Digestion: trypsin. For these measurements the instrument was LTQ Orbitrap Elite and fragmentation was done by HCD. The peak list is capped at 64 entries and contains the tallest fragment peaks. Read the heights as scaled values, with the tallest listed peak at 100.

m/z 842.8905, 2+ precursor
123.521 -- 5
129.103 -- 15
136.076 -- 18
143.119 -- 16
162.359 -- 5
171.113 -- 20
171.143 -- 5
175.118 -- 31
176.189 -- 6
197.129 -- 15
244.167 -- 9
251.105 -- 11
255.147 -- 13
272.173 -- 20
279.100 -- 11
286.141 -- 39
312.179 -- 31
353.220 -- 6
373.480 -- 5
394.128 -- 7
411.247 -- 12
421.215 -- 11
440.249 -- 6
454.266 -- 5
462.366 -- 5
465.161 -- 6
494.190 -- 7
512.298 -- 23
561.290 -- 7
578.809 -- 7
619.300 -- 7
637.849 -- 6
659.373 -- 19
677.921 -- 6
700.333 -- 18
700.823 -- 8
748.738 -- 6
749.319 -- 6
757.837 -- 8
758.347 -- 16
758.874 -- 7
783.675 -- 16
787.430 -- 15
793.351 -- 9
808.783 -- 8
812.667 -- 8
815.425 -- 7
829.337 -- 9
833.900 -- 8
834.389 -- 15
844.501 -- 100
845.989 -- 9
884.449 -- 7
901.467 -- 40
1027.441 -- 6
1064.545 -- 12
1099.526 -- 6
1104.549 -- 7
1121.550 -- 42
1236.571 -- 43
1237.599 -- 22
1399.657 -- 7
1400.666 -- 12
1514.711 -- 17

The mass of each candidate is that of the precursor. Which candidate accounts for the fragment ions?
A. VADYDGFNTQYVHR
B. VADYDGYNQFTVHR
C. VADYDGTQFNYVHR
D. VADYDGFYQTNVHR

VADYDGYNQFTVHR, choice B. b and y ions matched in the spectrum: 12 for A, 16 for B, 12 for C and 12 for D.

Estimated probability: 0.99
Identified fragments: 136.076 [imm Y]; 143.119 [a2]; 171.113 [b2]; 175.118 [y1]; 251.105 [internal DY-CO]; 279.100 [internal DY]; 286.141 [b3]; 312.179 [y2]; 394.128 [internal DYD]; 411.247 [y3]; 465.161 [internal ADYD]; 512.298 [y4]; 659.373 [y5]; 700.333 [y11²⁺]; 749.319 [y12-NH3²⁺]; 757.837 [y12²⁺]; 787.430 [y6]; 793.351 [y13²⁺]; 833.900 [precursor-H2O²⁺]; 834.389 [precursor-NH3²⁺]; 884.449 [y7-NH3]; 901.467 [y7]; 1064.545 [y8]; 1121.550 [y9]; 1236.571 [y10]; 1399.657 [y11]; 1400.666 [y11 13C]